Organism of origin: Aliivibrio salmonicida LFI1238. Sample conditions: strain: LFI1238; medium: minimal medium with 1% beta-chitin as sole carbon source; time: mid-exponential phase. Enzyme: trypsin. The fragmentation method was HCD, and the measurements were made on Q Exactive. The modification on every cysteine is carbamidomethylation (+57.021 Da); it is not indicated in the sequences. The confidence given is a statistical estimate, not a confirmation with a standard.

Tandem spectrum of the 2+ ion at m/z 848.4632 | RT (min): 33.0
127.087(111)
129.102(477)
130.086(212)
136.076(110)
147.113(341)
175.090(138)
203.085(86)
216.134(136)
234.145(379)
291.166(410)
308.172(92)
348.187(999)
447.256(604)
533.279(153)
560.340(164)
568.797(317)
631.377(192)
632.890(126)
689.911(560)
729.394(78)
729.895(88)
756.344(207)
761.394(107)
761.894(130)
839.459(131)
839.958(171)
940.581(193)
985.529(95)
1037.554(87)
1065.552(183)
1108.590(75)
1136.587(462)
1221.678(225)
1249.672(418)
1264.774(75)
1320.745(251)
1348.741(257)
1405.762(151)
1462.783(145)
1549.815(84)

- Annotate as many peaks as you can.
  y1 +K = 147.113, y2 +S = 234.145, y3 +G = 291.166, y4 +G = 348.187, y5 +V = 447.256, y6 +I = 560.340, y7 +A = 631.377, y10 +PLV = 940.581, y13 +PAR = 1264.774, y13²⁺ = 632.890, y14²⁺ +N = 689.911, b2 +AM = 203.085, b7 = 756.344, b10 +PLV = 1065.552, b10²⁺ = 533.279, b11 +A = 1136.587, b11²⁺ = 568.797, b12 +I = 1249.672, b13 +V = 1348.741, b14 +G = 1405.762, b15 +G = 1462.783, b16 +S = 1549.815, y1-H2O = 129.102, y1-NH3 = 130.086, y2-H2O = 216.134, a2 = 175.090, a10 = 1037.554, a11 = 1108.590, a12 = 1221.678, a13 = 1320.745, p-H2O²⁺ = 839.459, p-NH3²⁺ = 839.958

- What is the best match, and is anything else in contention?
  AMDNPARPLVAIVGGSK
Match confidence: near certain, 99%

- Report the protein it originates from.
  Phosphoglycerate kinase (pgk, B6EMW2), residues 177 to 193.

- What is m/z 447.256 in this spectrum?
  m/z 447.256 represents y5, namely the last 5 residues (VGGSK), charge 1+.